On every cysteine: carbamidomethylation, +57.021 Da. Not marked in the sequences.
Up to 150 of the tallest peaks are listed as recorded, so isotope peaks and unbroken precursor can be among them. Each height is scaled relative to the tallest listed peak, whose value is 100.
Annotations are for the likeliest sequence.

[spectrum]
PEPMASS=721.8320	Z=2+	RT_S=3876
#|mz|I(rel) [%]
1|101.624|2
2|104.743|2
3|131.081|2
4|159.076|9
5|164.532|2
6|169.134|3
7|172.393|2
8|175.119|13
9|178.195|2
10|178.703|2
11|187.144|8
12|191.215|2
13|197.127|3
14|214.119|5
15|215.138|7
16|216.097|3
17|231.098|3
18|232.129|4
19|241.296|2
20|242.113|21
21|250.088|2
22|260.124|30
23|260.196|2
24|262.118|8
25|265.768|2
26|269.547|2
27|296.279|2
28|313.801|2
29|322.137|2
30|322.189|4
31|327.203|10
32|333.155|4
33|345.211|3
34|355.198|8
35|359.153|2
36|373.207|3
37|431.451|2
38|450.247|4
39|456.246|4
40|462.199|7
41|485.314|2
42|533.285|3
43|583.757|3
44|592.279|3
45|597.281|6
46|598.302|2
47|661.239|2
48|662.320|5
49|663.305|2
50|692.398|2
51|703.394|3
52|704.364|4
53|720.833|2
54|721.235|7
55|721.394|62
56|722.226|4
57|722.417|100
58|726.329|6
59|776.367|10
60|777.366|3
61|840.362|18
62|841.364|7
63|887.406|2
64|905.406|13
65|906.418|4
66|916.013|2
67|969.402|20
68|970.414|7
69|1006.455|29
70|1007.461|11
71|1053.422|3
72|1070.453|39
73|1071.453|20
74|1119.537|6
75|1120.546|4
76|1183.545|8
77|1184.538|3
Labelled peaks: 175.12: y(1) +R | 322.19: y(2) +F | 450.25: y(3) +Q | 597.28: y(4) +M(+15.99) | 726.33: y(5) +E | 840.36: y(6) +N | 969.40: y(7) +E | 1070.45: y(8) +T | 1183.55: y(9) +L | 592.28: y(9)++ | 159.08: b(2) +TG | 260.12: b(3) +T | 373.21: b(4) +L | 533.29: y(4)-CH4SO | 662.32: y(5)-CH4SO | 776.37: y(6)-CH4SO | 905.41: y(7)-CH4SO | 1006.46: y(8)-CH4SO | 1053.42: y(8)-NH3 | 1119.54: y(9)-CH4SO | 583.76: y(9)-NH3++ | 242.11: b(3)-H2O | 355.20: b(4)-H2O | 456.25: b(5)-H2O | 131.08: a(2) | 232.13: a(3) | 345.21: a(4) | 187.14: internal-TL-CO | 197.13: internal-TL-H2O | 215.14: internal-TL | 231.10: internal-TE | 777.37: y(6)-CH4SO isotope | 841.36: y(6) isotope | 970.41: y(7) isotope | 1007.46: y(8)-CH4SO isotope | 1071.45: y(8) isotope | 1120.55: y(9)-CH4SO isotope | 1184.54: y(9) isotope
Assignment: TGTLTENEM(+15.99)QFR
Estimated probability: 99%
Mods: oxidation on M9
Molecular formula: C59H95N17O23S
Monoisotopic mass: 1441.6507 Da
Precursor mass error: -0.9 ppm
Intensity explained: 56%
Bonds covered: 10 of 11
Protein match: Phospholipid-transporting ATPase IF (ATP11B, Q9Y2G3)
Species: Homo sapiens

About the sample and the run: Source organism: Homo sapiens. Digest: trypsin. Dissociation method: HCD.